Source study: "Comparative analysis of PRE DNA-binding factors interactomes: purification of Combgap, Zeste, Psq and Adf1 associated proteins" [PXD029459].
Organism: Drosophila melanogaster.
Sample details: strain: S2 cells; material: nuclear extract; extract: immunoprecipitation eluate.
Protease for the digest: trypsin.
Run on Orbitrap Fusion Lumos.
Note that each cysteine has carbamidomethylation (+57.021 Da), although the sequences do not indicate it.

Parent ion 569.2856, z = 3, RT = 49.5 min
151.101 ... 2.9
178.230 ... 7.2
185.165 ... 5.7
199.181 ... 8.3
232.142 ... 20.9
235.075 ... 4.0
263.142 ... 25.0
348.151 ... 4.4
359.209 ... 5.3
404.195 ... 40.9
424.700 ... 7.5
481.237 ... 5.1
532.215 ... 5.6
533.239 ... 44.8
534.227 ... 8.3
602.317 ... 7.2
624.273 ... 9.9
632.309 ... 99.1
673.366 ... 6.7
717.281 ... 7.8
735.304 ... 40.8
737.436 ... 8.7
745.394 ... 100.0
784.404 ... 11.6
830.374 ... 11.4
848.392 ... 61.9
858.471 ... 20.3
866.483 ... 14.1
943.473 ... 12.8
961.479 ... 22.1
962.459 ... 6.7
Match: SM[Oxidation]LDSGQLLIVEGDGR
Estimated confidence: almost certain
Theoretical neutral mass: 1704.8353 Da | Mass error: -0.2 ppm | Intensity explained: 76% | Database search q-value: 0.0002 | Protein: Protein-L-isoaspartate(D-aspartate) O-methyltransferase (Pcmt, Q27869) | Organism: Drosophila melanogaster | Neutral mass: 1704.835 Da
What each peak is: {"y2": 232.142, "y4": 404.195, "y5": 533.239, "y6": 632.309, "y7": 745.394, "y8": 858.471, "b2": 235.075, "b7": 735.304, "b8": 848.392, "b9": 961.479, "b5-H2O": 532.215, "b8-H2O": 830.374, "b9-H2O": 943.473}